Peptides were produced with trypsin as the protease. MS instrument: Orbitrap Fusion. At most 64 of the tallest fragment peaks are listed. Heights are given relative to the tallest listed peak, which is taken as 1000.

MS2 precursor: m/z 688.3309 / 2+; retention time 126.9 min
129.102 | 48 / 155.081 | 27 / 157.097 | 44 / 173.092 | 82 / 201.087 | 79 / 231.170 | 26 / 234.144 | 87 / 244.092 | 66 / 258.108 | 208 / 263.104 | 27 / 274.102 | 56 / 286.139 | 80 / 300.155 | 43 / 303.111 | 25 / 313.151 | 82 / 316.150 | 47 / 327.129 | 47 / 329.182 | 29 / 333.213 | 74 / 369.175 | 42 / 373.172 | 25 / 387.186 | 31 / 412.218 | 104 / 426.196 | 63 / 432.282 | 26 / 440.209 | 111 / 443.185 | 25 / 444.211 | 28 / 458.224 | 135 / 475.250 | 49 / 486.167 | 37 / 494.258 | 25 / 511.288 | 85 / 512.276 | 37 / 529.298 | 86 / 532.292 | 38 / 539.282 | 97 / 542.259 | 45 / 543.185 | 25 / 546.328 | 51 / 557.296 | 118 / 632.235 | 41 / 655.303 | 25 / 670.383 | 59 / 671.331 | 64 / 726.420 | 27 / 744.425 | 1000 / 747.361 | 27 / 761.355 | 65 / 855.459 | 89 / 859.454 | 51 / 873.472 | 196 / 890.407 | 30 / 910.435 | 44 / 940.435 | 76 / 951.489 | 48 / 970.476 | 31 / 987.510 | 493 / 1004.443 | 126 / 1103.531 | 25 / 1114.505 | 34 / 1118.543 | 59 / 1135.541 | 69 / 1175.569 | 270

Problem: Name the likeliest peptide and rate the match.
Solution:
- AEGMNEPTNVVSK, 0.99

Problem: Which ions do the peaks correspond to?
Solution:
234.144: y2
333.213: y3
432.282: y4
546.328: y5
744.425: y7
873.472: y8
987.510: y9
494.258: y9^2
1118.543: y10
1175.569: y11
201.087: b2
258.108: b3
632.235: b6
129.102: y1-18
529.298: y5-17
726.420: y7-18
855.459: y8-18
970.476: y9-17
486.167: b5-17
173.092: a2
244.092: int NE
303.111: int GMN
313.151: int PTN
412.218: int PTNV
511.288: int PTNVV